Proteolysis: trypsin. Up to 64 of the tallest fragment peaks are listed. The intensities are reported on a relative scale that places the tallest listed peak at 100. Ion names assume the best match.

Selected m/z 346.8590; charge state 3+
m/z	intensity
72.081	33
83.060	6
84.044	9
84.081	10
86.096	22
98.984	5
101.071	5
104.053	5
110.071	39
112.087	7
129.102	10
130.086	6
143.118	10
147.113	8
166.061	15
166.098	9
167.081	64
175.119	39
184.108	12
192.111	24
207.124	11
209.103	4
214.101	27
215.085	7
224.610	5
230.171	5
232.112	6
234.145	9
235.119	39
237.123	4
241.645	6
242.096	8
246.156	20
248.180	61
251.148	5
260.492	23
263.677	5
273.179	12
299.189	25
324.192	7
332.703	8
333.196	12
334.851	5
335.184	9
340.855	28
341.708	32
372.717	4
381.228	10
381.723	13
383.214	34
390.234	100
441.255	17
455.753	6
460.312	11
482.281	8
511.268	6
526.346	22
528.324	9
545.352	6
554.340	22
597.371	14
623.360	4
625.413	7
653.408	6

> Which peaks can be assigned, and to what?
{"imm Q-NH3": 84.044, "imm L/I": 86.096, "a_1": 101.071, "imm M": 104.053, "imm H": 110.071, "imm R-NH3": 112.087, "y_1": 175.119, "a_2": 232.112, "b_2-H2O": 242.096, "y_6+++": 260.492, "y_4++": 273.179, "y_5-H2O++": 332.703, "y_5-NH3++": 333.196, "precursor-H2O+++": 340.855, "y_5++": 341.708, "y_6-H2O++": 381.228, "y_6-NH3++": 381.723, "y_6++": 390.234, "y_7++": 455.753, "y_4-NH3": 528.324, "y_4": 545.352}

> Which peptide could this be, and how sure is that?
QMPHTLRR
Posterior probability: 0.99